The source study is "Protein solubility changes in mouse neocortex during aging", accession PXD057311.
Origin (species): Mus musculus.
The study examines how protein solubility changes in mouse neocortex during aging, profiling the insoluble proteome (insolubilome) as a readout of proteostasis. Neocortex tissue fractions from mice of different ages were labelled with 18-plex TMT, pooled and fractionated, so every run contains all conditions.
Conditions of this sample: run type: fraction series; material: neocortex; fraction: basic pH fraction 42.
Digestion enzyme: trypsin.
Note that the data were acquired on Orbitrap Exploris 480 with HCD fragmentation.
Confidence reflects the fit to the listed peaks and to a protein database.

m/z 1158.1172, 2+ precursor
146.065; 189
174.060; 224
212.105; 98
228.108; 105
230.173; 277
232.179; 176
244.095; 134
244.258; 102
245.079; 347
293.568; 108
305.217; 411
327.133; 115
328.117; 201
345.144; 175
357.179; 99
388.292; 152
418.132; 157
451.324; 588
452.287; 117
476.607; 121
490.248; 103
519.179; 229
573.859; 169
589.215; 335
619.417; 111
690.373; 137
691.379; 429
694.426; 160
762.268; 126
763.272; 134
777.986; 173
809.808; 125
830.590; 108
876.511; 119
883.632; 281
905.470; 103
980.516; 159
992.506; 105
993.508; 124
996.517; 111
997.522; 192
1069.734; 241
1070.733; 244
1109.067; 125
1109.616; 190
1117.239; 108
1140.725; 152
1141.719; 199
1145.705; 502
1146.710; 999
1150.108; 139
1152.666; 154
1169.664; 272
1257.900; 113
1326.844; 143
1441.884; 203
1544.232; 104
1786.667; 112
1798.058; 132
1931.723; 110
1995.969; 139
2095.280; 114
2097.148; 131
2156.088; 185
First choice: [Acetyl]-MEDTQDLNEQSVK[TMTpro]K[TMTpro] (confidence 99%)
Modifications: acetylation on the N-terminus, a TMTpro tag on K13 and a TMTpro tag on K14; Chemical formula: C85[13C]14H165N21[15N]4O35S; Calculated mass: 2314.1972 Da; Error: +9.8 ppm; Intensity explained: 23%; Bond coverage: 8 of 13; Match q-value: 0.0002; Precursor neutral mass: 2314.220 Da; Order not fixed by the main ion series: E2-D3, Q5-D6, L7-N8, E9-Q10, S11-V12
Ion assignments: [(146.065, "a1"), (174.060, "b1"), (305.217, "intact tag"), (418.132, "b3"), (451.324, "y1"), (519.179, "b4"), (762.268, "b6"), (883.632, "y2"), (1069.734, "y4"), (1070.733, "y4 iso1"), (1326.844, "y6")]